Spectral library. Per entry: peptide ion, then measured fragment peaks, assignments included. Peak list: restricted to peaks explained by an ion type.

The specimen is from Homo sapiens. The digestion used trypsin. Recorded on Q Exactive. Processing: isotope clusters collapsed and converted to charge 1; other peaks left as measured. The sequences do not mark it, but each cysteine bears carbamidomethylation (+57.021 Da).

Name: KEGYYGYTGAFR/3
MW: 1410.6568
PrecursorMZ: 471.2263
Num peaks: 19
120.081 18 F immonium
136.076 100 Y immonium
158.092 4 y1-NH3
159.075 5 internal TG
175.118 14 y1
193.097 5 internal GY-CO
221.091 2 internal GY
258.144 4 b2
276.152 2 y5^2
305.159 3 y2-NH3
322.187 3 y2
393.223 6 y3
450.244 36 y4
460.216 2 b4-H2O
478.228 6 b4
551.293 22 y5
698.311 8 b6
714.350 2 y6
753.366 3 y7-H2O
ID confidence: 0.99